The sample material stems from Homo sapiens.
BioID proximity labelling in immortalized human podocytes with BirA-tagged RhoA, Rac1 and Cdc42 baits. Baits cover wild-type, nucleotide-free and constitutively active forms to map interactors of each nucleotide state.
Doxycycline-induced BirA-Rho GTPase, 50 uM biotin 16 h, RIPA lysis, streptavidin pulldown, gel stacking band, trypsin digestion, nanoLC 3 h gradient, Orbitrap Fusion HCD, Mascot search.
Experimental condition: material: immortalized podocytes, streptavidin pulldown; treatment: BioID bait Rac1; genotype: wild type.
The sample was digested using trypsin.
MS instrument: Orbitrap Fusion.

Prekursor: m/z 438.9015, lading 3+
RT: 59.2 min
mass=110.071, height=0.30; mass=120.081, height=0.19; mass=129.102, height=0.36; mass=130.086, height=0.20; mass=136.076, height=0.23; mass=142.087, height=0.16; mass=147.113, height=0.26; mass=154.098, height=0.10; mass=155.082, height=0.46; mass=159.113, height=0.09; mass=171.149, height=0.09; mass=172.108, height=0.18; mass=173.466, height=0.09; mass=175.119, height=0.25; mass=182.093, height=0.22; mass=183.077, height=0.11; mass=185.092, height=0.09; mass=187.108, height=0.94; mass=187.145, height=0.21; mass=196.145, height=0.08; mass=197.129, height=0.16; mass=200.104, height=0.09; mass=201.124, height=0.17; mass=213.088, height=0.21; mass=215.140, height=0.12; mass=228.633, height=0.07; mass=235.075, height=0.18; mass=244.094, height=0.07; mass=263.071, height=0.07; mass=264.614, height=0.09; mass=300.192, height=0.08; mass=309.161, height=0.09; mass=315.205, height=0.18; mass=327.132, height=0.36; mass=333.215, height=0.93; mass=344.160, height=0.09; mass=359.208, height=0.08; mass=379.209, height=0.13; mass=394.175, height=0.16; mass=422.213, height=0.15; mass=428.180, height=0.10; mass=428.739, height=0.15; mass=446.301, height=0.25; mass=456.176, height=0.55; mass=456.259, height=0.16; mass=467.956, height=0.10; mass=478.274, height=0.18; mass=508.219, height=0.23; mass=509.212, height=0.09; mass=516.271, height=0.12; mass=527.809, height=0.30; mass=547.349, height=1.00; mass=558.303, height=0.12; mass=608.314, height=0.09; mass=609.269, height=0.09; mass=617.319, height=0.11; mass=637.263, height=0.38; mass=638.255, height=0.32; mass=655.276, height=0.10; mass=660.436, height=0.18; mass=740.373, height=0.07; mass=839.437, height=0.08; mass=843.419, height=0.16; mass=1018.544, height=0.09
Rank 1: QAPDNEITIK(cm)K
Estimated probability: 75%
Precursor neutral mass: 1313.683 Da
Marked peaks: y4 547.349 | y2 333.215 | internal PDNE 456.176 | b6-H2O 637.263 | internal PDN 327.132 | y1-H2O 129.102 | b6-NH3 638.255 | y1 147.113 | y3 446.301 | b5-H2O 508.219 | b2-H2O 182.093 | y1-NH3 130.086 | y2-H2O 315.205 | a2 172.108 | y5 660.436 | b4-H2O 394.175 | y9++ 558.303 | y3-NH3++ 215.140 | b2-NH3 183.077 | b6 655.276 | b2 200.104 | y8 1018.544